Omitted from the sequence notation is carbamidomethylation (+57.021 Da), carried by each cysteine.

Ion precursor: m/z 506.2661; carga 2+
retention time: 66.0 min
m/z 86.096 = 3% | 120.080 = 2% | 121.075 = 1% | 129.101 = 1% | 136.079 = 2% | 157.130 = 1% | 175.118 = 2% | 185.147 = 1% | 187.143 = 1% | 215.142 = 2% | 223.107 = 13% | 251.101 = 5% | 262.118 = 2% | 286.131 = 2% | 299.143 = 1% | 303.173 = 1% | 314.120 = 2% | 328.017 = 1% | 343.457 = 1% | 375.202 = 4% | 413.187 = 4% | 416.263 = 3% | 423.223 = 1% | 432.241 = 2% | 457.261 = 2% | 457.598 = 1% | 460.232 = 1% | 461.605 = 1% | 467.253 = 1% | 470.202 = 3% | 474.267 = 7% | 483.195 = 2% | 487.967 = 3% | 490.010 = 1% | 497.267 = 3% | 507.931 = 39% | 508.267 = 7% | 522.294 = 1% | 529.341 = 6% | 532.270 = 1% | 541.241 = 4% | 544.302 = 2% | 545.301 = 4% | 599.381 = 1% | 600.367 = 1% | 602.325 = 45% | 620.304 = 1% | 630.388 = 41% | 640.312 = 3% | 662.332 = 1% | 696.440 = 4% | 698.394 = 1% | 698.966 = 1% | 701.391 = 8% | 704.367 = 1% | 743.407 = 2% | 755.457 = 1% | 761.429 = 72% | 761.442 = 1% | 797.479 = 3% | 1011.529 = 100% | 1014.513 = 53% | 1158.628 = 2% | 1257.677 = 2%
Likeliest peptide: SYMTLLQR
Reliability: tentative
Other possibilities: SYMTLIQR (tentative)
Assignments (best match):
86.096  L/I immonium
175.118  y1
223.107  a2
251.101  b2
303.173  y2
416.263  y3
483.195  b4
497.267  p-18^2
529.341  y4
630.388  y5
743.407  y6-18
761.429  y6
1011.529  p

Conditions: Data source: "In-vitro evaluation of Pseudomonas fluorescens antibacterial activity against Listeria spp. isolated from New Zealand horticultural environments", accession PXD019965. Sampled organism(s): Pseudomonas fluorescens. Recorded for this sample: material: cells; medium: BHI broth; time: 24 h growth; extract: whole-cell lysate, tryptic digest. Peptides were generated by digestion with trypsin. The instrument was TripleTOF 6600.